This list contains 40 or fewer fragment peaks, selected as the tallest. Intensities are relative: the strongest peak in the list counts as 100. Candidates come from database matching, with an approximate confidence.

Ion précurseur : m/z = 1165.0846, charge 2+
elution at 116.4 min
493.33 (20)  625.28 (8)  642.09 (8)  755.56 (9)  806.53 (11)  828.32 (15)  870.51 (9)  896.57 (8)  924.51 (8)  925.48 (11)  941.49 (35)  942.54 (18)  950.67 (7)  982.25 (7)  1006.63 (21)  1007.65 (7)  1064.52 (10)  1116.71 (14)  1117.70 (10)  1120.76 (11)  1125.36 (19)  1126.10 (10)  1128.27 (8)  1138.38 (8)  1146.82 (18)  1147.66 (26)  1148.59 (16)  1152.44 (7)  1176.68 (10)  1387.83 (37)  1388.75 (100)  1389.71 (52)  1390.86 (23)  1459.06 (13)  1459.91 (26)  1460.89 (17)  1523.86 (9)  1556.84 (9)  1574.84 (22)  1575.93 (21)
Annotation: y5 (493.33) | b6-17 (625.28) | b7 (755.56) | y8 (806.53) | b8 (870.51) | b9-17 (924.51) | b9 (941.49) | b9 13C (942.54) | y10 (1006.63) | y10 13C (1007.65) | y22-18^2+ (1120.76) | y12 (1176.68) | y14 (1388.75) | y14 13C (1389.71) | y15 (1459.91) | y15 13C (1460.89) | b15 (1523.86) | y16-18 (1556.84) | y16 (1574.84) | y16 13C (1575.93)
Call: AIDLNDIDAPN(deam)GLSIEAISSSGR
How sure: likely, 80%
Not ruled out: something unlisted [long shot, 20%]

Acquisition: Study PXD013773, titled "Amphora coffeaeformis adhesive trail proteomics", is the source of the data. Source species: Amphora coffeiformis. Sample conditions: material: adhesive trail material. The proteins had been digested by trypsin. MS2 fragmentation method: CID. The fragment scans are low resolution (about ±0.5 m/z).